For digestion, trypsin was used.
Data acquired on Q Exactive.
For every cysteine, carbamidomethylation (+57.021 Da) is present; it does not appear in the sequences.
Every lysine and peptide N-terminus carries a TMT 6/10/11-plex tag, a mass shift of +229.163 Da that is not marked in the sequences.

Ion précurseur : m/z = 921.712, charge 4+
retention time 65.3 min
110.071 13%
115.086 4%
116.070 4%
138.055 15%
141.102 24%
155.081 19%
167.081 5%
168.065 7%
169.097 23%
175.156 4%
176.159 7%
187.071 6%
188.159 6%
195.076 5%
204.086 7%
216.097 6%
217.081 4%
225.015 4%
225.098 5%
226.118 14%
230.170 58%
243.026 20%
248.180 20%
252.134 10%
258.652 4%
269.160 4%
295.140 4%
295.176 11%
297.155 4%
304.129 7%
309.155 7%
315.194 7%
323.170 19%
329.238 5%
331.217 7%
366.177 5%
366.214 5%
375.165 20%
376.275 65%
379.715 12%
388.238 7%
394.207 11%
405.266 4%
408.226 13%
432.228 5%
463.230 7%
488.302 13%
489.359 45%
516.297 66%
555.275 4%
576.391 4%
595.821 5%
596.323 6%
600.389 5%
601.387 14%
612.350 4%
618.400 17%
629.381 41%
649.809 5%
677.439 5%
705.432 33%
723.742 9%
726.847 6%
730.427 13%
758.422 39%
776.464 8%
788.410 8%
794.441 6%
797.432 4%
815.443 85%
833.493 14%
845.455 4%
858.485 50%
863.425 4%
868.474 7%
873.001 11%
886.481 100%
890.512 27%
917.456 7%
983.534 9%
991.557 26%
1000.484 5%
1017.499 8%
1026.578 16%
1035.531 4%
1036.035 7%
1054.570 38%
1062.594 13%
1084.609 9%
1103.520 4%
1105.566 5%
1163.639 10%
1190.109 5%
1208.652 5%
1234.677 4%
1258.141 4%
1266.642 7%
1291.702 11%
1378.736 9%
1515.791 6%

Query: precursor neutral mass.
By the relation M = (m/z − 1.00728) × 4, M is 3682.819 Da.

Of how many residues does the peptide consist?
A total of 34 residues.

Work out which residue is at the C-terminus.
It is lysine (K).

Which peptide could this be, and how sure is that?
#1 TGQLEGAPAPGPAAS[Phospho]PQTLDHSGATATGGASELK	strong

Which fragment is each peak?
110.071 is immonium H, 141.102 is int(AP-CO), 155.081 is int(PG), 169.097 is int(AP), 187.071 is int(EG), 216.097 is int(SGA), 217.081 is int(SE), 225.098 is int(HS), 226.118 is int(PQ), 230.170 is whole tag, 252.134 is int(PGP), 297.155 is int(GAPA), 323.170 is int(PAPG), 331.217 is b1, 366.177 is int(LDH), 376.275 is y1, 388.238 is b2, 394.207 is int(PGPAA), 488.302 is a3, 489.359 is y2, 516.297 is b3, 555.275 is int(PQTLD), 600.389 is y3-H2O, 601.387 is a4, 612.350 is b4-NH3, 618.400 is y3, 629.381 is b4, 705.432 is y4, 730.427 is a5, 758.422 is b5, 776.464 is y5, 797.432 is b6-H2O, 815.443 is b6, 833.493 is y6, 858.485 is a7, 868.474 is b7-H2O, 886.481 is b7, 890.512 is y7, 917.456 is parent-NH3++++, 983.534 is b8, 991.557 is y8, 1026.578 is a9, 1035.531 is y19++, 1036.035 is y19++ isotope, 1054.570 is b9, 1062.594 is y9, 1105.566 is y21-H3PO4++, 1163.639 is y10, 1208.652 is b11, 1234.677 is y11, 1266.642 is y25-H3PO4++, 1291.702 is y12, 1378.736 is y13, 1515.791 is y14

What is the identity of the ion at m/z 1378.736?
Identity of m/z 1378.736: y13 - the last 13 residues (SGATATGGASELK), charge 1+.